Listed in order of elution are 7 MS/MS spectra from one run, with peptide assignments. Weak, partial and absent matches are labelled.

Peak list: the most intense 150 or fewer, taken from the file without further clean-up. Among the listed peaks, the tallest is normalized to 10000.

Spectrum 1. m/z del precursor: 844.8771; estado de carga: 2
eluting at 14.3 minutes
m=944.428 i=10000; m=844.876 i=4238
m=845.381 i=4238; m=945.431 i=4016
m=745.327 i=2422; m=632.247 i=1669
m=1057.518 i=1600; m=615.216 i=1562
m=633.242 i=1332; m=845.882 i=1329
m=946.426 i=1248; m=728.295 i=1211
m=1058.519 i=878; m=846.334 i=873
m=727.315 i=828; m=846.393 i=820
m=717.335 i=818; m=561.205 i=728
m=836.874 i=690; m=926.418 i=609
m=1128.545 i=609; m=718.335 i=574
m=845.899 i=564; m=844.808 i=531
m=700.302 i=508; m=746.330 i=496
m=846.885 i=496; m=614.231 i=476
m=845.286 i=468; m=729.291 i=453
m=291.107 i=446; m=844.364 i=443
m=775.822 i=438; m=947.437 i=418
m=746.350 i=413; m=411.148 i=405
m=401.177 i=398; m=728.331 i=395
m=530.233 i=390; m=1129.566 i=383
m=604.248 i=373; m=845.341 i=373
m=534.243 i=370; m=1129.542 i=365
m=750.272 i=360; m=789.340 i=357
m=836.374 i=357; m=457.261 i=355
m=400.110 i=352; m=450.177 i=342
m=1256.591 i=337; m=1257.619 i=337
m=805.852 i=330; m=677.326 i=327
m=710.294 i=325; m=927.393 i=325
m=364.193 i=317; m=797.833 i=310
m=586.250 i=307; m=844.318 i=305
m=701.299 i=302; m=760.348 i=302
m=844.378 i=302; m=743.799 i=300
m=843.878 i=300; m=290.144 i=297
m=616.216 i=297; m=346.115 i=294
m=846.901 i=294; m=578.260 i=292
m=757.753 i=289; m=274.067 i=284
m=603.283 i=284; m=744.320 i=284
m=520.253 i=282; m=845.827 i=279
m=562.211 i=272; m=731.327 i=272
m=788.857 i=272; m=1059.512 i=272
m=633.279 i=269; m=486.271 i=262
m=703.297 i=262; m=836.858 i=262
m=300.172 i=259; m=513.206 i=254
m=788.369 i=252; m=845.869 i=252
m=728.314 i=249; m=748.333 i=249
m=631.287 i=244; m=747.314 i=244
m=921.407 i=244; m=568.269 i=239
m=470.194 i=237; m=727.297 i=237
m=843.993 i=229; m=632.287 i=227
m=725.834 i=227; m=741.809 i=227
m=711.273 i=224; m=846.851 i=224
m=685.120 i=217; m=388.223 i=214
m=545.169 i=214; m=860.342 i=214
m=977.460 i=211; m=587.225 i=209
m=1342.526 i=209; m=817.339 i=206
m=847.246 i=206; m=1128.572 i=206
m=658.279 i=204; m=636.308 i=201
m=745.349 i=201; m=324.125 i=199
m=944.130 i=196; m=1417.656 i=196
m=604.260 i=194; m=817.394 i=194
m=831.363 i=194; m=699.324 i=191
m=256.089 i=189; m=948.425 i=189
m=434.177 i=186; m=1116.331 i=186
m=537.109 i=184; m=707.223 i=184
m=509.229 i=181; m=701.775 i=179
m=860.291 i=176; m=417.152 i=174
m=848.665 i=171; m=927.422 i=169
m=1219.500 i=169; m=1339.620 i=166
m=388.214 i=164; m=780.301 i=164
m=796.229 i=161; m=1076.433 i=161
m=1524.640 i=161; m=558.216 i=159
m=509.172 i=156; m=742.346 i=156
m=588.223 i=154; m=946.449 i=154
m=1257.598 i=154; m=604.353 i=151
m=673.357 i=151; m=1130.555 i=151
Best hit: NTGC[Carbamidomethyl]QALPSQDEGPSK (prob. 0.90)
Matched peaks: 944.428 -> y9 | 844.876 -> parent++ | 845.381 -> parent++ isotope | 945.431 -> y9 isotope | 745.327 -> b7 | 632.247 -> b6 | 1057.518 -> y10 | 615.216 -> b6-NH3 | 845.882 -> parent++ 2nd isotope | 946.426 -> y9 2nd isotope | 728.295 -> b7-NH3 | 1058.519 -> y10 isotope | 727.315 -> b7-H2O | 717.335 -> a7 | 561.205 -> b5 | 836.874 -> parent-NH3++ isotope | 926.418 -> y9-H2O | 1128.545 -> y11 | 718.335 -> a7 isotope | 700.302 -> y13-NH3++ | 746.330 -> b7 isotope | 614.231 -> b6-H2O | 729.291 -> b7-NH3 isotope | 947.437 -> y9 3rd isotope | 728.331 -> y14-H2O++ | 604.248 -> a6 | 1129.542 -> y11 isotope | 836.374 -> parent-NH3++ | 1256.591 -> y12 | 927.393 -> y9-NH3 | 760.348 -> y7 | 616.216 -> b6-NH3 isotope | 346.115 -> internal-GC[Carbamidomethyl]Q | 520.253 -> y10-H2O++ | 562.211 -> b5 isotope | 728.314 -> b7-H2O isotope | 388.223 -> y4 | 256.089 -> b3-NH3 | 417.152 -> internal-GC[Carbamidomethyl]QA | 927.422 -> y9-H2O isotope | 1524.640 -> b15-H2O | 742.346 -> y7-H2O | 1257.598 -> y12 isotope | 1130.555 -> y11 2nd isotope

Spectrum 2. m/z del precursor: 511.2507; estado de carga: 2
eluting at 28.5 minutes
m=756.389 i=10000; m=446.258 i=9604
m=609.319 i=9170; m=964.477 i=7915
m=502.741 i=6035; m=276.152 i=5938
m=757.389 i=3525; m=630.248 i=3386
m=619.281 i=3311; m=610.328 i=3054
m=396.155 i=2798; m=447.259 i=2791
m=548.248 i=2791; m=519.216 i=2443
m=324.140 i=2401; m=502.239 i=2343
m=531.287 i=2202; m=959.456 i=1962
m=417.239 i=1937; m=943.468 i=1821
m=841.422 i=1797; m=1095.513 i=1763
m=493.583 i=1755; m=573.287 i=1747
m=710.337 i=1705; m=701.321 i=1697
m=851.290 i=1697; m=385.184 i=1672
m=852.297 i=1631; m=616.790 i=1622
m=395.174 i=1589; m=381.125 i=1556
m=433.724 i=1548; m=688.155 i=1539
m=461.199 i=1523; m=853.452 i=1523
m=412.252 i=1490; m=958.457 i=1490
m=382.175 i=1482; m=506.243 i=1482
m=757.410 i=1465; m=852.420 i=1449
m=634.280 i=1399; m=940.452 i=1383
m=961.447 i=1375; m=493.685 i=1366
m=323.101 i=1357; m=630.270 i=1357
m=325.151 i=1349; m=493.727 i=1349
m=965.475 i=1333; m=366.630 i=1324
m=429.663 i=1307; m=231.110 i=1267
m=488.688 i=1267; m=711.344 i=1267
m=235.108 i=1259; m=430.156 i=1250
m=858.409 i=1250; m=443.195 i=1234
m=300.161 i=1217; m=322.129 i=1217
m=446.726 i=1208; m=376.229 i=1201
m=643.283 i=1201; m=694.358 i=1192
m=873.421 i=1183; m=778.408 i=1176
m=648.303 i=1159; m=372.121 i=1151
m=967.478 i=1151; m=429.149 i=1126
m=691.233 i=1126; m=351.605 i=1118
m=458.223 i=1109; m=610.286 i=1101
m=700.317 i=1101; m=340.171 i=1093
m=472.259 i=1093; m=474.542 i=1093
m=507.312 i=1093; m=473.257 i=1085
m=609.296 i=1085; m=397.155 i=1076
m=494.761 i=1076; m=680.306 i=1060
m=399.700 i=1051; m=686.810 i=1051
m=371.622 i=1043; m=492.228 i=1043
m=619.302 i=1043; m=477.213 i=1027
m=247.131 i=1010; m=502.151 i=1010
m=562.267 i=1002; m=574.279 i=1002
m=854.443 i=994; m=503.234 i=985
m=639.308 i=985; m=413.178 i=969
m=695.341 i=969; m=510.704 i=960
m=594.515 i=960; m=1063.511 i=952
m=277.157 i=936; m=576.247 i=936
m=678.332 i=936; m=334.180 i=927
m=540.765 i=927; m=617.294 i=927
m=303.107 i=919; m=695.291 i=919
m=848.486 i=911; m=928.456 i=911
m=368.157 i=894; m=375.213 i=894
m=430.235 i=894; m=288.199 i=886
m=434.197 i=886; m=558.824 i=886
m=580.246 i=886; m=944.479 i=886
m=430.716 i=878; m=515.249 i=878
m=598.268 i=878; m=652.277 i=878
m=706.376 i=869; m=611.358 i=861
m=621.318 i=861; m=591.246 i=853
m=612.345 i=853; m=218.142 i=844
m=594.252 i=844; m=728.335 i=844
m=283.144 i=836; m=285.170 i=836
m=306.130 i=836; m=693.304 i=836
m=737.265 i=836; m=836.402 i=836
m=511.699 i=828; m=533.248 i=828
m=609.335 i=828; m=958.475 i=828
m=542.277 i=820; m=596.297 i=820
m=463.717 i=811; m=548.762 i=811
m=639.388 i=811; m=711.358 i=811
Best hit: GQ[Ammonia-loss]PFYAVEK (prob. 0.70)
Matched peaks: 756.389 -> y6 | 446.258 -> y4 | 609.319 -> y5 | 964.477 -> y8 | 502.741 -> parent-NH3++ | 276.152 -> y2 | 757.389 -> y6 isotope | 630.248 -> b6-NH3 | 610.328 -> y5 isotope | 396.155 -> b4-NH3 | 447.259 -> y4 isotope | 548.248 -> a5 | 502.239 -> parent-H2O++ | 385.184 -> a4 | 395.174 -> b4-H2O | 853.452 -> y7 | 382.175 -> internal-FYA | 965.475 -> y8 isotope | 397.155 -> b4-NH3 isotope | 413.178 -> b4 | 277.157 -> y2 isotope | 576.247 -> b5 | 728.335 -> b7-H2O | 836.402 -> y7-NH3

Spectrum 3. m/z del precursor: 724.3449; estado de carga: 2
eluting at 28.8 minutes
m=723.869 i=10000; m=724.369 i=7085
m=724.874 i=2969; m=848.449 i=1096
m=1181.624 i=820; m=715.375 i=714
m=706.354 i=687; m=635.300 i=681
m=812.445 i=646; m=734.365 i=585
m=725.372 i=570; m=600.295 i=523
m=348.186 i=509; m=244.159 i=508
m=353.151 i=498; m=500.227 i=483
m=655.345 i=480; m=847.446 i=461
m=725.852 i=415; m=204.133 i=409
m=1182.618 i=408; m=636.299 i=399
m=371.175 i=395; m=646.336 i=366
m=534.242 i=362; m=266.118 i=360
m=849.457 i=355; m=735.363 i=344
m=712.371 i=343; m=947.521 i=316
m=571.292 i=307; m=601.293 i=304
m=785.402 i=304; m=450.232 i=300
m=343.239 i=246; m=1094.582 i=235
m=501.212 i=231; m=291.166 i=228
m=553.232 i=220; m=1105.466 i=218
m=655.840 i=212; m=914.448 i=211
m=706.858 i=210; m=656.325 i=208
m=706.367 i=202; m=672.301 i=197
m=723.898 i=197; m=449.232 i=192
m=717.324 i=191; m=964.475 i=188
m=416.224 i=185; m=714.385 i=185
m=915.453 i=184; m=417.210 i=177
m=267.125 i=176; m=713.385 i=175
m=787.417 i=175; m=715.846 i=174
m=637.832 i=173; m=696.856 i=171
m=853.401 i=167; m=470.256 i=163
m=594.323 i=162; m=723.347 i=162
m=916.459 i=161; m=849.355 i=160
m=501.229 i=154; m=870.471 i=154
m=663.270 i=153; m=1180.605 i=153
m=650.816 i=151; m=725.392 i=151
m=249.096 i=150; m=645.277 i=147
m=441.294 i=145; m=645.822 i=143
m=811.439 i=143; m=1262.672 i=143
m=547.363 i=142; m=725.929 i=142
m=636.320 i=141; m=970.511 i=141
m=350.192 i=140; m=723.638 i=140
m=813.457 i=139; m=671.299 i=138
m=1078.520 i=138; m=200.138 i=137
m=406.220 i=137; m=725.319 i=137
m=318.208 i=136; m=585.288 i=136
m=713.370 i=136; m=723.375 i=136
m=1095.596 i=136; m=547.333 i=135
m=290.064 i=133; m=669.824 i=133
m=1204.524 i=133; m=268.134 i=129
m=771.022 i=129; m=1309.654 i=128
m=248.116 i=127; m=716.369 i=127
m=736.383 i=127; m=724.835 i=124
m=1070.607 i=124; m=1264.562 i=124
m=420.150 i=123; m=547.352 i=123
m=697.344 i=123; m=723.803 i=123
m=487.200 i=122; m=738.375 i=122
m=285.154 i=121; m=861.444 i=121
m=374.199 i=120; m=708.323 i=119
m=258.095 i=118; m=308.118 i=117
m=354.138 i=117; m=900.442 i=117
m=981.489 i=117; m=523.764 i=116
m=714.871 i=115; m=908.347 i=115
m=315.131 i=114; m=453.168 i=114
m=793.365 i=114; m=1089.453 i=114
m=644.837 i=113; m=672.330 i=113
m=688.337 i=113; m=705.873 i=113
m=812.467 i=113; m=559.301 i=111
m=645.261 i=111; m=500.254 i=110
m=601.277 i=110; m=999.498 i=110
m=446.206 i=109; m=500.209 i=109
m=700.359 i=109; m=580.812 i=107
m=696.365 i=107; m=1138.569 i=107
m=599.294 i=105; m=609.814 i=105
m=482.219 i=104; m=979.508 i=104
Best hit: C[Carbamidomethyl]PLYEAN[Deamidated]GQAVPK (prob. 0.50)
Matched peaks: 371.175 -> b3 | 534.242 -> b4 | 785.402 -> y8 | 343.239 -> y3 | 1105.466 -> b10 | 914.448 -> y9 | 714.385 -> y7 | 915.453 -> y9 isotope | 715.846 -> parent-NH3++ | 916.459 -> y9 2nd isotope | 849.355 -> b7 | 663.270 -> b5 | 645.277 -> b5-H2O | 1204.524 -> b11 | 697.344 -> y7-NH3 | 258.095 -> b2

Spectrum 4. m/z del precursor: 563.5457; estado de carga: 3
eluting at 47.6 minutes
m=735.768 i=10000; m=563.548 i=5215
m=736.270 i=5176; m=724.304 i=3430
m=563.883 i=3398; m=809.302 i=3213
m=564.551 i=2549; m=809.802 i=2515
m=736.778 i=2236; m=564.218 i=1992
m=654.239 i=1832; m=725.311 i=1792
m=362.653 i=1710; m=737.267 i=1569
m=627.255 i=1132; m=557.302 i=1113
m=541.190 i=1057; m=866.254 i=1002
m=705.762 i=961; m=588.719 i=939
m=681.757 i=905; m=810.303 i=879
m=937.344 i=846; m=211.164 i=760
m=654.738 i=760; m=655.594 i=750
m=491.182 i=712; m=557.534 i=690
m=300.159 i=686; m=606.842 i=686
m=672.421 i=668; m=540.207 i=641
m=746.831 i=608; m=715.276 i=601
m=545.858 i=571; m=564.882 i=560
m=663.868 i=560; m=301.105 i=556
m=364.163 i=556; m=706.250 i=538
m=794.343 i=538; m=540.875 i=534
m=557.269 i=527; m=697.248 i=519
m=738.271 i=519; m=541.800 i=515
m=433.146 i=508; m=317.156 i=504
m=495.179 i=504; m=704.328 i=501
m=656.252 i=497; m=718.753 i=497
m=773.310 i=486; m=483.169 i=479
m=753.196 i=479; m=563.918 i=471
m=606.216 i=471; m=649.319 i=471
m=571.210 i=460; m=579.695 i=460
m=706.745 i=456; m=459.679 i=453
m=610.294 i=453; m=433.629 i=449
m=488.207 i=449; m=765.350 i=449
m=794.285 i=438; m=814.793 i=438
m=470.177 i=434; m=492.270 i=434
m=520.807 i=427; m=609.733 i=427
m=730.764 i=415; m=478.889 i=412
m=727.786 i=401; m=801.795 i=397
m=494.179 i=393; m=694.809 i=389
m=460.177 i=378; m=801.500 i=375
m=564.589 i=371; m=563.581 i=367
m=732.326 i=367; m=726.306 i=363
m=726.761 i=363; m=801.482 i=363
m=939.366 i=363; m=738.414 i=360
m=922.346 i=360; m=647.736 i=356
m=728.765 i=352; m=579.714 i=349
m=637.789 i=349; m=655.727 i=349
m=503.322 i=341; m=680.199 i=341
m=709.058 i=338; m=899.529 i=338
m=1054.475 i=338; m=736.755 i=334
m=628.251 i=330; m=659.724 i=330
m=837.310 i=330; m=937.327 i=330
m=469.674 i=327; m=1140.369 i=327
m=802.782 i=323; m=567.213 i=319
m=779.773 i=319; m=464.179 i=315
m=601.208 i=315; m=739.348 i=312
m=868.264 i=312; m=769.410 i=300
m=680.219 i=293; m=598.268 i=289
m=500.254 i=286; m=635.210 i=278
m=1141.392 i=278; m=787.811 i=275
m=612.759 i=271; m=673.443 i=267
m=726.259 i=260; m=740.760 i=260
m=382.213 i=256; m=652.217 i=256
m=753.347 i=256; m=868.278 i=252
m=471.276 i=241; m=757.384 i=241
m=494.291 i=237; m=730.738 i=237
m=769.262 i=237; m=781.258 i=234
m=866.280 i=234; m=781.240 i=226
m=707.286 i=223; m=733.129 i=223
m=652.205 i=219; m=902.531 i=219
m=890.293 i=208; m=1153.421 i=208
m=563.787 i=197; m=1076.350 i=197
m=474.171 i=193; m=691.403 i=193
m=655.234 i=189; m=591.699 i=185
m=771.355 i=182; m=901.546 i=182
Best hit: AFYMEEGVPYC[Carbamidomethyl]ER with a calcium ion in place of two protons (+37.947 Da) (unlocalised) (prob. 0.90)
Matched peaks: 735.768 -> y11++ | 563.548 -> parent+++ | 736.270 -> y11++ isotope | 724.304 -> y5 | 563.883 -> parent+++ isotope | 809.302 -> y12++ | 564.551 -> parent+++ 3rd isotope | 809.802 -> y12++ isotope | 736.778 -> y11++ 2nd isotope | 564.218 -> parent+++ 2nd isotope | 654.239 -> y10++ | 725.311 -> y5 isotope | 362.653 -> y5++ | 627.255 -> y4 | 866.254 -> b7 | 588.719 -> y9++ | 810.303 -> y12++ 2nd isotope | 654.738 -> y10++ isotope | 364.163 -> b3-H2O | 726.761 -> y11-H2O++ | 579.714 -> y9-H2O++ | 680.199 -> b5 | 707.286 -> y5-NH3 | 652.205 -> a5 | 655.234 -> y10++ 2nd isotope

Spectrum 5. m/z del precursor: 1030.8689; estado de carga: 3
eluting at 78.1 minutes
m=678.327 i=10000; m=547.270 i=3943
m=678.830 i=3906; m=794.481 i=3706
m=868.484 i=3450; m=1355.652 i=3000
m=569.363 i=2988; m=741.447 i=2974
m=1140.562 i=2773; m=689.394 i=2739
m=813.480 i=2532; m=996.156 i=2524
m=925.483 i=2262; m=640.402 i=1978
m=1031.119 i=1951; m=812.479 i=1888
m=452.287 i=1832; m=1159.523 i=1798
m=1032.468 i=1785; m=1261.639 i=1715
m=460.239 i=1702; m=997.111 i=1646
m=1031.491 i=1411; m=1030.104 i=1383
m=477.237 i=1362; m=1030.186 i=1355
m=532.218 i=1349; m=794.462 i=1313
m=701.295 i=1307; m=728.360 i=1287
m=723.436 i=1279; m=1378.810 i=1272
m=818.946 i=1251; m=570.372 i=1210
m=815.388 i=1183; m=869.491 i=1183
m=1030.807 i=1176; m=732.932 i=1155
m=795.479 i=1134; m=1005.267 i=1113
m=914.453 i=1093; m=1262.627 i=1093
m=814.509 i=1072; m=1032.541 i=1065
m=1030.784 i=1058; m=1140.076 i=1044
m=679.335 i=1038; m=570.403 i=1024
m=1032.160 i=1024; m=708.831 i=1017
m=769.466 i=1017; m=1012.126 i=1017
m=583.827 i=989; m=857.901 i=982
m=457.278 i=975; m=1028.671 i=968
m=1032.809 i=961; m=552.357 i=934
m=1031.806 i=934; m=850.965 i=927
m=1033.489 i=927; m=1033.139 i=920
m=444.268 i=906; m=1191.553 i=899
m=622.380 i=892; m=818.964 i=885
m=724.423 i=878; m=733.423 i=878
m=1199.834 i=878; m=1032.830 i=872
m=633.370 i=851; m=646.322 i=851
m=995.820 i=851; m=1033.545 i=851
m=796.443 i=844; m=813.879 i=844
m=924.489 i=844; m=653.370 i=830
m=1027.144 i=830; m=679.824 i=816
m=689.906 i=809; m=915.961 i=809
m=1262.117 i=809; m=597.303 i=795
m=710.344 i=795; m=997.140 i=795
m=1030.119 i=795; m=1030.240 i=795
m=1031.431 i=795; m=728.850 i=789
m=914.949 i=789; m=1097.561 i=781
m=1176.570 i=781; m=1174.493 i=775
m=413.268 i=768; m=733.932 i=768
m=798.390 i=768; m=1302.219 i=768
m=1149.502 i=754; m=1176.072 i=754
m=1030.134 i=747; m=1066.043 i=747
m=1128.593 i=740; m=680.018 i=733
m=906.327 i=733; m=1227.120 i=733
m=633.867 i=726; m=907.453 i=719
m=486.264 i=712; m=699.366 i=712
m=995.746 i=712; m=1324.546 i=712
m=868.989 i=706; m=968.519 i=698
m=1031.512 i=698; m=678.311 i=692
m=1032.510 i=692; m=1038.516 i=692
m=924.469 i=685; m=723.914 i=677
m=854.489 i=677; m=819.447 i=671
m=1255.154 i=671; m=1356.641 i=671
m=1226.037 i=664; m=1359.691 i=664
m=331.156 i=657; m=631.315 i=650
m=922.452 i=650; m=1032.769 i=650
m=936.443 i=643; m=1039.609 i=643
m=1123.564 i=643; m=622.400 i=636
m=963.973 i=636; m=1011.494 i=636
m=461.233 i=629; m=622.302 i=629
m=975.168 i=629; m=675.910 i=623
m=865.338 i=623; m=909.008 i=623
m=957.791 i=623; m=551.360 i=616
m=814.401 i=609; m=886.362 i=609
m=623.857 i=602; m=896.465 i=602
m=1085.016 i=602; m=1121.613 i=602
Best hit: VTVLGVATAPQQVLSN[Deamidated]GVPVSNFTYSPDTK (prob. 0.55); VTVLGVATAPQQ[Deamidated]VLSNGVPVSNFTYSPDTK (prob. 0.20); VTVLGVATAPQ[Deamidated]QVLSNGVPVSNFTYSPDTK (prob. 0.15)
Matched peaks (best match): 678.327 -> y12++ | 547.270 -> y5 | 678.830 -> y12++ isotope | 794.481 -> b9-H2O | 1355.652 -> y12 | 569.363 -> b6 | 741.447 -> b8 | 640.402 -> b7 | 812.479 -> b9 | 452.287 -> b5-H2O | 1159.523 -> y10 | 1261.639 -> y24++ | 460.239 -> y4 | 723.436 -> b8-H2O | 570.372 -> b6 isotope | 795.479 -> b9-H2O isotope | 1140.076 -> y21++ | 679.335 -> y12++ 2nd isotope | 622.380 -> b7-H2O | 646.322 -> internal-PVSNFT | 813.879 -> y15++ | 710.344 -> y6 | 413.268 -> b4 | 551.360 -> b6-H2O

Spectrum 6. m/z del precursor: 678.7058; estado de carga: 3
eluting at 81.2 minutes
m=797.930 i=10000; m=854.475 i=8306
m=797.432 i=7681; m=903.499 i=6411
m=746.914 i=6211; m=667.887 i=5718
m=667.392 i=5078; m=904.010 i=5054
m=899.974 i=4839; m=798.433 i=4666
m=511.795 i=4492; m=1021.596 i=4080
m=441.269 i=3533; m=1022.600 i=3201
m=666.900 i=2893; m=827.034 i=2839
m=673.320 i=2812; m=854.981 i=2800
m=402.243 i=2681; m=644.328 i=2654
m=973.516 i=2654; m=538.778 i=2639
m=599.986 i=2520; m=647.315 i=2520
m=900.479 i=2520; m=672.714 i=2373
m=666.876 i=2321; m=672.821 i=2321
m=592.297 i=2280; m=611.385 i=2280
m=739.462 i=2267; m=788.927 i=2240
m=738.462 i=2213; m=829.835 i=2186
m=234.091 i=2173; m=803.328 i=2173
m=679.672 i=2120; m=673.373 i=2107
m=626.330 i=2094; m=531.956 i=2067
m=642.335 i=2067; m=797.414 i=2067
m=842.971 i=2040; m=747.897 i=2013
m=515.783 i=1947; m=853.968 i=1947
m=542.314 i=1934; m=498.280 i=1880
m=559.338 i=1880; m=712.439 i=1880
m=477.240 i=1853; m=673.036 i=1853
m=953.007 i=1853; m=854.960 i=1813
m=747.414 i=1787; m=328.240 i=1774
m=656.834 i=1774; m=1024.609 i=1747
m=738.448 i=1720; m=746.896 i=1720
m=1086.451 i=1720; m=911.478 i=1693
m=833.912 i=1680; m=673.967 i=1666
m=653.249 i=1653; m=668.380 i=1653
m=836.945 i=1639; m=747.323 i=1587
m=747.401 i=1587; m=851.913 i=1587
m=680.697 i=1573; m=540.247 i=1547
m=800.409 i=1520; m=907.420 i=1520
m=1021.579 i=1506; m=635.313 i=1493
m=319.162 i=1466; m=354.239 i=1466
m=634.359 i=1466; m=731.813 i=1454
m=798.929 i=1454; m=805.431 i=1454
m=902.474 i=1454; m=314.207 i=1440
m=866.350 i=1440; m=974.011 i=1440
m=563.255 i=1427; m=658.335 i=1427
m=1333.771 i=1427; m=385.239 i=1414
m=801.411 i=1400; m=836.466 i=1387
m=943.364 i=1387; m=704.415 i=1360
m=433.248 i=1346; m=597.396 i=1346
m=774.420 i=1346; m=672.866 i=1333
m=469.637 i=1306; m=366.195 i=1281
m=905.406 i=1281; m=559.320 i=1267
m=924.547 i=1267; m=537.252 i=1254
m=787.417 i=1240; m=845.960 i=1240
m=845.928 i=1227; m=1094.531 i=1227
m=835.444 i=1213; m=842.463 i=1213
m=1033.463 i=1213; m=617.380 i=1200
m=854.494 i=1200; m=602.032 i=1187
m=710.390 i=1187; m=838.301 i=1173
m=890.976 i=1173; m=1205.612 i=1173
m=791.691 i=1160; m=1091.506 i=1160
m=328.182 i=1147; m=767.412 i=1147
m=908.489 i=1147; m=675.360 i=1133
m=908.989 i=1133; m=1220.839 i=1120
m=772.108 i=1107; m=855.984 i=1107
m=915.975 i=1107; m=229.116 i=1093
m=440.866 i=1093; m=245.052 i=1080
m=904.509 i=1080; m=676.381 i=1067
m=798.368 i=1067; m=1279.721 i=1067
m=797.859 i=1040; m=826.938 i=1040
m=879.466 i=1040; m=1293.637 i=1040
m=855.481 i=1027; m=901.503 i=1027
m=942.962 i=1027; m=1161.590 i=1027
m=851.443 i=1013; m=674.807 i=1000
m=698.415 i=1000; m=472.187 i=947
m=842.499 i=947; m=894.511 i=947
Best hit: DLVLTC[Carbamidomethyl]PTLPWHSLILR (prob. 0.99)
Matched peaks: 797.930 -> y13++ isotope | 797.432 -> y13++ | 903.499 -> y15++ | 746.914 -> y12++ | 798.433 -> y13++ 2nd isotope | 1021.596 -> y8 | 441.269 -> b4 | 1022.600 -> y8 isotope | 666.900 -> y11++ | 672.714 -> parent-H2O+++ | 788.927 -> y13-NH3++ | 738.462 -> y6 | 673.373 -> parent-NH3+++ isotope | 853.968 -> y14++ | 542.314 -> b5 | 559.338 -> y9-NH3++ | 673.036 -> parent-NH3+++ | 747.414 -> y12++ isotope | 798.929 -> y13++ 3rd isotope | 314.207 -> internal-VLT | 924.547 -> y7 | 328.182 -> b3 | 229.116 -> b2 | 894.511 -> y15-H2O++

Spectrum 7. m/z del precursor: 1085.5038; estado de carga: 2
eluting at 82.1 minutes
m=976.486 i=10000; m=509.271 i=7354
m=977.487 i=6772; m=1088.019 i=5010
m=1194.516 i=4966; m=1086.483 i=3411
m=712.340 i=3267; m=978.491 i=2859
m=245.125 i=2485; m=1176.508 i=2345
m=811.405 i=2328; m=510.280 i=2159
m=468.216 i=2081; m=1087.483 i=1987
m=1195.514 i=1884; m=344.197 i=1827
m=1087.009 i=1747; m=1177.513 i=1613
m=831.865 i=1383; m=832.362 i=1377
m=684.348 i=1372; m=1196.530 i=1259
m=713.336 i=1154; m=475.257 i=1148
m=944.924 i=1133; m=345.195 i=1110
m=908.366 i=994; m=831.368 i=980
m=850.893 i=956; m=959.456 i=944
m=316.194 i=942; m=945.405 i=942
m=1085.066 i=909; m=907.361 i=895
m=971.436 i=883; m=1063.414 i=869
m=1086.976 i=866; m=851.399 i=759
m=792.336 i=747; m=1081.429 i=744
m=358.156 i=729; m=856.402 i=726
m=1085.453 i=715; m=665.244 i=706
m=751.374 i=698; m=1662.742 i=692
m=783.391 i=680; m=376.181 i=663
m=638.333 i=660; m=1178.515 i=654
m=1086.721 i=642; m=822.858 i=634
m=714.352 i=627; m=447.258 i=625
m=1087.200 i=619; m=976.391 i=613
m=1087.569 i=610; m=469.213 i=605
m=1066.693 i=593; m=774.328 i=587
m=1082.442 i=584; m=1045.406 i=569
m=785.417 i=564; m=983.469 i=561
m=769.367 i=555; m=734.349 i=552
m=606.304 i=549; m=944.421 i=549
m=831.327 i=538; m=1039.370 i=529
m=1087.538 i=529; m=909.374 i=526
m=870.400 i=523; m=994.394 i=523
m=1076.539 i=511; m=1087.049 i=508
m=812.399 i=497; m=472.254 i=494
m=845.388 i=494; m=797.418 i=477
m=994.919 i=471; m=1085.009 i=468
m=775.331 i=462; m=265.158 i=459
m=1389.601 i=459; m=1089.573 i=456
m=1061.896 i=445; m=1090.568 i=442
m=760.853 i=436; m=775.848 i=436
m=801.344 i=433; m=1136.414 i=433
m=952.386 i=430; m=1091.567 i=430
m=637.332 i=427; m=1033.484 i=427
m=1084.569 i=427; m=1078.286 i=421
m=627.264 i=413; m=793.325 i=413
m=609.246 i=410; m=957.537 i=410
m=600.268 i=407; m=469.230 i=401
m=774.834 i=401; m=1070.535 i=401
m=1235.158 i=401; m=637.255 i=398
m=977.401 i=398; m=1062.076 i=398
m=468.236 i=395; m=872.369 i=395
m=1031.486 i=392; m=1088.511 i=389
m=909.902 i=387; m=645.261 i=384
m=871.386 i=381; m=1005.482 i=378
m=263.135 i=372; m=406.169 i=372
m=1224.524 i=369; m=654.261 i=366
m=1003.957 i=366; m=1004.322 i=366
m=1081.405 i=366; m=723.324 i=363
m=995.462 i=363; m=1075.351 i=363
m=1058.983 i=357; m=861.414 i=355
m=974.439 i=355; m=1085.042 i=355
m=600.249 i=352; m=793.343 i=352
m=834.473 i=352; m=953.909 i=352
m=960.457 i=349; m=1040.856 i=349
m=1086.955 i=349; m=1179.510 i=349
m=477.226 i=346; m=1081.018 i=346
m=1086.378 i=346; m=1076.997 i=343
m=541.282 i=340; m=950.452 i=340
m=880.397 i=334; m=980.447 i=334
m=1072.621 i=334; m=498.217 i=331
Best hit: LEDGTEFDSSLPQNQPFVF (prob. 0.99)
Matched peaks: 976.486 -> y8 | 509.271 -> y4 | 977.487 -> y8 isotope | 1194.516 -> b11 | 712.340 -> internal-PQNQPF | 978.491 -> y8 2nd isotope | 1176.508 -> b11-H2O | 510.280 -> y4 isotope | 468.216 -> internal-PQNQ | 1195.514 -> b11 isotope | 344.197 -> internal-PFV | 1177.513 -> b11-H2O isotope | 908.366 -> b8 isotope | 959.456 -> y8-NH3 | 907.361 -> b8 | 1063.414 -> b10-H2O | 792.336 -> b7 | 1081.429 -> b10 | 358.156 -> b3 | 751.374 -> y6 | 1178.515 -> b11-H2O 2nd isotope | 976.391 -> b9-H2O | 774.328 -> b7-H2O | 734.349 -> y6-NH3 | 909.374 -> b8 2nd isotope | 994.394 -> b9 | 472.254 -> internal-QPFV | 775.331 -> b7-H2O isotope | 265.158 -> y2 | 1089.573 -> y9 | 1090.568 -> y9 isotope | 1091.567 -> y9 2nd isotope | 637.332 -> y5 | 627.264 -> b6-H2O | 977.401 -> b9-H2O isotope | 645.261 -> b6 | 793.343 -> b7 isotope | 960.457 -> y8-NH3 isotope | 1179.510 -> b11-H2O 3rd isotope | 1076.997 -> parent-NH3++ | 498.217 -> b5-H2O

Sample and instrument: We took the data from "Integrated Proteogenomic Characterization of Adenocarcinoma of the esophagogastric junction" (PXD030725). The sample is from Homo sapiens. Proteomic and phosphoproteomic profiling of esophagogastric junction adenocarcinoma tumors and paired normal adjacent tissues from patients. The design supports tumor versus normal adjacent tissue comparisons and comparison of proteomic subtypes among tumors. The peptides result from digestion with trypsin. Instrument | autoflex.